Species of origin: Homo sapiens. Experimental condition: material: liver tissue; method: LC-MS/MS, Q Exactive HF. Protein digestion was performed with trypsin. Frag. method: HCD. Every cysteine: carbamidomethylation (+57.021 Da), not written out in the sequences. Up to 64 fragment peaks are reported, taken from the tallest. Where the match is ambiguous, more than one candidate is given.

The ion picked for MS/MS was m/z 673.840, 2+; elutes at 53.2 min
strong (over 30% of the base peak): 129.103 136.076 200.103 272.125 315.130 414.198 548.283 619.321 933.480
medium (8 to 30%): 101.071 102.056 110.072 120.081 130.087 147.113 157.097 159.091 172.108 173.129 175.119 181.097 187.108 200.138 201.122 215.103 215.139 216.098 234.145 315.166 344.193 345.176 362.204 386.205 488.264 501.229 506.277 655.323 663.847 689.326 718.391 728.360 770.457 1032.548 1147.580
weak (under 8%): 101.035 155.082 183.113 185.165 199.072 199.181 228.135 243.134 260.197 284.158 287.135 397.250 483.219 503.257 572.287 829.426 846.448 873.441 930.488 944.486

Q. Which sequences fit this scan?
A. [Carbamyl]-GVDVSQVAWQSK
Match confidence: confident, 99%

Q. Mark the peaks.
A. y1 +K = 147.11, y2 +S = 234.15, y3 +Q = 362.20, y4 +W = 548.28, y5 +A = 619.32, y6 +V = 718.39, y7 +Q = 846.45, y8 +S = 933.48, y9 +V = 1032.55, y10 +D = 1147.58, b1 +[Carbamyl]-G = 101.04, b2 +V = 200.10, b3 +D = 315.13, b4 +V = 414.20, b5 +S = 501.23, b7 +QV = 728.36, y1-H2O = 129.10, y1-NH3 = 130.09, y3-H2O = 344.19, y3-NH3 = 345.18, y7-NH3 = 829.43, b5-H2O = 483.22, a2 = 172.11, a3 = 287.14, a4 = 386.21, int(VS) = 187.11, int(QV-CO) = 200.14, int(VD) = 215.10, int(SQ) = 216.10, int(QV) = 228.14, int(VSQ) = 315.17, immonium Q = 101.07, immonium W = 159.09

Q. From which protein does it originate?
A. Ketohexokinase (KHK, P50053), residues 80 to 91.

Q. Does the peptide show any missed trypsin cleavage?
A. Missed cleavages: none.

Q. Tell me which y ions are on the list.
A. y1, y2, y3, y4, y5, y6, y7, y8, y9 and y10.

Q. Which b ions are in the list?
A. b1, b2, b3, b4, b5 and b7.